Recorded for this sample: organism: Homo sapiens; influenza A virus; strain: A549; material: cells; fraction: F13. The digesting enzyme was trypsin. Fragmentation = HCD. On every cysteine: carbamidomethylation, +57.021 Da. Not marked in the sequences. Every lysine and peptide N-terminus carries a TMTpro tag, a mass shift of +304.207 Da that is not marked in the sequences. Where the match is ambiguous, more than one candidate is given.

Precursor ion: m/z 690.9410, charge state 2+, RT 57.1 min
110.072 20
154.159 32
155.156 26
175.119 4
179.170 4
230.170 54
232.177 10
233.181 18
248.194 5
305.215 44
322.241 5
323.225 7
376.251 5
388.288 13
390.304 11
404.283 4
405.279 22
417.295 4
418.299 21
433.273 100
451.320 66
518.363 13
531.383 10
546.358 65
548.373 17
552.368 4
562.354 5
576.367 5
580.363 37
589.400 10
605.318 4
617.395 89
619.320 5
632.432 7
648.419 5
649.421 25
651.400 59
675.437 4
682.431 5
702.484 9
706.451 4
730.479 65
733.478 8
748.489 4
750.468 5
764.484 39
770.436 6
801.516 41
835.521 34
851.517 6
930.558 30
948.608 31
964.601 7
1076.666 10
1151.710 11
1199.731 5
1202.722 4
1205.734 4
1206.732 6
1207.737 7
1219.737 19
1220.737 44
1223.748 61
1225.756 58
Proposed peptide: QLALAEK (prob. 0.98)
PTMs: only the fixed ones
Chemical formula: C50[13C]14H111N11[15N]4O17
Monoisotopic mass: 1379.8633 Da
Precursor mass error: +3.0 ppm
Intensity explained: 56%
Species: Homo sapiens
Neutral mass: 1379.867 Da
Residues whose order the peaks leave open: none
Explained peaks:
451.320,y1
580.363,y2
651.400,y3
764.484,y4
835.521,y5
948.608,y6
433.273,b1
546.358,b2
617.395,b3
730.479,b4
801.516,b5
930.558,b6
562.354,y2-H2O
405.279,a1
518.363,a2
589.400,a3
702.484,a4
682.431,parent-NH3++
305.215,whole tag